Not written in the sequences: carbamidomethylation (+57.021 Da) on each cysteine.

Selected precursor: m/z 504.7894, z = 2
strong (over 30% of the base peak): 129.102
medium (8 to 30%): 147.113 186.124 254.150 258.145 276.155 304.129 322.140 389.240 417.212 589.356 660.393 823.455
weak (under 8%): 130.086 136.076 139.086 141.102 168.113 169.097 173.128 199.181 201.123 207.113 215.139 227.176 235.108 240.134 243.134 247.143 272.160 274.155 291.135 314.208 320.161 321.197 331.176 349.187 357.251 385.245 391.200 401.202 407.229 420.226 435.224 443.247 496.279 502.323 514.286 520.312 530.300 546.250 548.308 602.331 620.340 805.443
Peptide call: GKYASLIEK - 99%
PTMs: none
Monoisotopic mass: 1007.5651 Da
Bond coverage: 7 of 8
Residues whose order the peaks leave open: G1-K2
Peak identities:
129.10 → y_1-H2O
130.09 → y_1-NH3
136.08 → Y immonium
147.11 → y_1
168.11 → b_2-H2O
169.10 → b_2-NH3
173.13 → internal SL-CO
186.12 → b_2
199.18 → internal LI-CO
201.12 → internal SL
207.11 → internal YA-CO
215.14 → internal IE-CO
227.18 → internal LI
235.11 → internal YA
243.13 → internal IE
254.15 → internal ASL-H2O
258.15 → y_2-H2O
272.16 → internal ASL
276.16 → y_2
304.13 → internal YAS-H2O
314.21 → internal SLI
322.14 → internal YAS
331.18 → b_3-H2O
349.19 → b_3
385.25 → internal ASLI
389.24 → y_3
420.23 → b_4
435.22 → internal YASL
443.25 → internal SLIE
496.28 → prec-NH3²⁺
502.32 → y_4
589.36 → y_5
602.33 → b_6-H2O
620.34 → b_6
660.39 → y_6
805.44 → y_7-H2O
823.46 → y_7

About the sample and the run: Conditions of this sample: run type: standard. Fragmentation was done with HCD. Origin: chemical peptide synthesis.